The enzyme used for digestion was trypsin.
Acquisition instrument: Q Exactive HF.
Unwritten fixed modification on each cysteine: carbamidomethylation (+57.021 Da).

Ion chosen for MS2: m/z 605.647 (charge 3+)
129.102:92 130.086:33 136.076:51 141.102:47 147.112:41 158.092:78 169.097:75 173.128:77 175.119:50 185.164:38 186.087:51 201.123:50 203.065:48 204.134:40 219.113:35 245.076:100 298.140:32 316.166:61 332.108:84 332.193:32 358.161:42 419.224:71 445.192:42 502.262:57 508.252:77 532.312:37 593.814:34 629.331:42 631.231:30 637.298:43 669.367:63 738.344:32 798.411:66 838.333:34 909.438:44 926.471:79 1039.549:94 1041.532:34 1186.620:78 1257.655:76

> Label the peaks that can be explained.
147.11 (y1 +K), 204.13 (y2 +G), 332.19 (y3 +Q), 419.22 (y4 +S), 532.31 (y5 +L), 669.37 (y6 +H), 798.41 (y7 +E), 926.47 (y8 +Q), 1039.55 (y9 +L), 1186.62 (y10 +F), 593.81 (y10(2+)), 1257.66 (y11 +A), 629.33 (y11(2+)), 201.12 (b2 +LS), 445.19 (b4 +DE), 129.10 (y1-H2O), 130.09 (y1-NH3), 909.44 (y8-NH3), 298.14 (b3-H2O), 173.13 (a2), 158.09 (int. QG-CO), 186.09 (int. QG), 203.07 (int. SD), 219.11 (int. AF), 245.08 (int. DE), 332.11 (int. SDE), 358.16 (int. DEI), 508.25 (int. LQEH)

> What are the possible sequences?
1. LSDEIAFLQEHLSQGK: very high, 99%

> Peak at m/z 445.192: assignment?
The ion b4 accounts for m/z 445.192: the first 4 residues (LSDE), charge 1+.